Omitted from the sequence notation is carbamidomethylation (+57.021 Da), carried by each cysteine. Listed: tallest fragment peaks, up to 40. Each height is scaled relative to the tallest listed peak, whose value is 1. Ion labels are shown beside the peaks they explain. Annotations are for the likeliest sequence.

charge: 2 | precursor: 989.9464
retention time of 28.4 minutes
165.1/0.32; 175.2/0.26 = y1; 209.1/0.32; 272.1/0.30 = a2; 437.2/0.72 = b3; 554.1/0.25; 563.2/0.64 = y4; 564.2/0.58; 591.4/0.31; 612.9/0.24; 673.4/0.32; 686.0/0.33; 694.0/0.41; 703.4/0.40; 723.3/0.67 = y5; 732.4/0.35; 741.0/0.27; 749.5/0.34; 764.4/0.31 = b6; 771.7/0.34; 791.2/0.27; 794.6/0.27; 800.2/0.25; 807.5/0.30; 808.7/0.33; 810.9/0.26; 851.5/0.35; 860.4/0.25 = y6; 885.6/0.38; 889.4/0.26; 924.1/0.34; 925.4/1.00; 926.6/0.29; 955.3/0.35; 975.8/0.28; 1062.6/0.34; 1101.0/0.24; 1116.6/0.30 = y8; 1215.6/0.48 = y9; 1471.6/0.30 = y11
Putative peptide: WLHAQQVQQHCPMCR [99%]
Calculated mass: 1977.8873 Da | Precursor error: -4.6 ppm | Explained intensity: 29% | Bond coverage: 8 of 14 | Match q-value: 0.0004 | Organism: Homo sapiens | Measured neutral mass: 1977.878 Da | Residues whose order the peaks leave open: W1-H3, P12-C14

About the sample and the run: The sample under study is from Homo sapiens. The peptides come from proteins digested with trypsin. The mass spectrometer used was Q Exactive HF, with HCD as the fragmentation method. Fragment masses are of low resolution, good to about 0.5 m/z.